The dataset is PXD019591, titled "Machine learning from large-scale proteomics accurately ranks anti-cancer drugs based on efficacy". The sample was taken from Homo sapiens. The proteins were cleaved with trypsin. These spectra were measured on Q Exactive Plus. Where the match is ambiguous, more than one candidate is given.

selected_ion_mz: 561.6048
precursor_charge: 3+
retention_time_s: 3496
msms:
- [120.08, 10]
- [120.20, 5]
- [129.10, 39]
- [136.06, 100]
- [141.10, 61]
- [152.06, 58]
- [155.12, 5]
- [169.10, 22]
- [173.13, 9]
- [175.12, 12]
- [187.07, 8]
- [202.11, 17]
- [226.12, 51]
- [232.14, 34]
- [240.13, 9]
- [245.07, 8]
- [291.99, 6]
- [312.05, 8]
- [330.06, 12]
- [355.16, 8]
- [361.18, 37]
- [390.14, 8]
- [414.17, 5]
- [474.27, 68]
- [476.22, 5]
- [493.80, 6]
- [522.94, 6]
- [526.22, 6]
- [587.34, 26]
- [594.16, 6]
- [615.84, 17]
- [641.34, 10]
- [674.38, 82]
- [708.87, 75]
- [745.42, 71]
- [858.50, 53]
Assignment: S[+79.9663]VGEDEKLASLLEGR
Conf.: secure
Lower-ranked matches: n/a
Explained intensity: 60%
Bond coverage: 11 of 14
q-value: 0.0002
Source protein: SH3 and multiple ankyrin repeat domains protein 3 (SHANK3, Q9BYB0)
Taxon: Homo sapiens
Observed mass: 1681.793 Da
Residues whose order the peaks leave open: S1-V2, G3-E4, D5-E6
Assignments: {"b2-H3PO4": 169.10, "y1": 175.12, "internal GE": 187.07, "b3-H3PO4": 226.12, "y2": 232.14, "internal ED": 245.07, "b4-H3PO4": 355.16, "y3": 361.18, "y4": 474.27, "y9++": 493.80, "y5": 587.34, "y11++": 615.84, "y6": 674.38, "y13++": 708.87, "y7": 745.42, "y8": 858.50}